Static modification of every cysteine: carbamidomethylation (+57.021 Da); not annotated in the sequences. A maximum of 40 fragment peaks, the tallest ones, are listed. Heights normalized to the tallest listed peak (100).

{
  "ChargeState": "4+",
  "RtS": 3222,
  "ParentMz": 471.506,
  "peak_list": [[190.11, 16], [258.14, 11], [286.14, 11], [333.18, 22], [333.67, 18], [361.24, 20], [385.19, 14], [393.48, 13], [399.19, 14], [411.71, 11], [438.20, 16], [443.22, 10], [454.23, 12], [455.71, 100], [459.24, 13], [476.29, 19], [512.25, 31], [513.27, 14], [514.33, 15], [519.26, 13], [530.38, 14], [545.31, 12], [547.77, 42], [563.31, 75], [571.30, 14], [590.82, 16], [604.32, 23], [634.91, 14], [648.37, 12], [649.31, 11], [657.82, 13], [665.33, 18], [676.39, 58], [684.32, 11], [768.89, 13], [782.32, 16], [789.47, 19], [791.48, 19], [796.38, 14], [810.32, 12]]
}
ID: SLGEKSPAASGARRPEAAK
Confidence in the match: weak
Also possible: none found
Precursor neutral mass: 1881.995 Da
Ion assignments:
b3	258.14
y10-NH3^2	513.27

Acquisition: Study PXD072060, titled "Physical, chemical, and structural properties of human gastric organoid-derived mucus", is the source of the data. Species listed for the study: Homo sapiens and Sus scrofa domesticus. Protease for the digest: trypsin. The instrument was Bruker Daltonics timsTOF series.